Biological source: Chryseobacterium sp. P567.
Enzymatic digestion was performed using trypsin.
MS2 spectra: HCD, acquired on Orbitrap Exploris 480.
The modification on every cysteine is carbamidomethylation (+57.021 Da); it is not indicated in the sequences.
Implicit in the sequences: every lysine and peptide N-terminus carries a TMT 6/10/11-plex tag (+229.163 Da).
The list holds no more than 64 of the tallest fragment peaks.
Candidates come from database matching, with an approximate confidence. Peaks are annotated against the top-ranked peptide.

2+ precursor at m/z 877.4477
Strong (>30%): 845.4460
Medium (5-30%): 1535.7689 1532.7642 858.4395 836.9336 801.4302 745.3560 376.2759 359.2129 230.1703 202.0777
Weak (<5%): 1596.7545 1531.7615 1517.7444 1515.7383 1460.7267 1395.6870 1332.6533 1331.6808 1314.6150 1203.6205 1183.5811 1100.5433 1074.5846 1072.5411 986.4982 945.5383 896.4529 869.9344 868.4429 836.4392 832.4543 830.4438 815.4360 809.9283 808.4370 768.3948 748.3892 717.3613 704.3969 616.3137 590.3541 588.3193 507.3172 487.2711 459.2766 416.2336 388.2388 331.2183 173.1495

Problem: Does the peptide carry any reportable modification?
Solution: Yes. Mods: oxidation on M9.

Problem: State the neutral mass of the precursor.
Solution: Applying (m/z − 1.00728) × 2 yields 1752.881 Da.

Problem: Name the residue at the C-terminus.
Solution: K (lysine).

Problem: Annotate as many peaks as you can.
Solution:
- intact tag, 230.1703
- a1, 331.2183
- b1, 359.2129
- y1, 376.2759
- a2, 388.2388
- b2, 416.2336
- a3, 459.2766
- b3, 487.2711
- y2, 507.3172
- a4, 588.3193
- y3-CH4SO, 590.3541
- b4, 616.3137
- y4-CH4SO, 704.3969
- a5, 717.3613
- b5, 745.3560
- y4, 768.3948
- a6, 830.4438
- y5-CH4SO, 832.4543
- precursor-CH4SO^2+, 845.4460
- b6, 858.4395
- precursor-H2O^2+, 868.4429
- y5, 896.4529
- y6-CH4SO, 945.5383
- b7, 986.4982
- a8, 1072.5411
- y7-CH4SO, 1074.5846
- b8, 1100.5433
- b9-CH4SO, 1183.5811
- y8-CH4SO, 1203.6205
- b10-CH4SO, 1314.6150
- y10-CH4SO, 1331.6808
- y10, 1395.6870

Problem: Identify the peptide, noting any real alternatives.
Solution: EGAEEIQNM[Oxidation]MK
P(correct): 0.98

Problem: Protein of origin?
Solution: Phospho-sugar mutase (EG352_04050, A0AAD0YTC9, Chryseobacterium indologenes), residues 457 to 467; it is shared, with other genes numbering 2.

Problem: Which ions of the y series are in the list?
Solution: y1, y2, y4, y5 and y10.

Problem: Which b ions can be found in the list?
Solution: b1, b2, b3, b4, b5, b6, b7 and b8.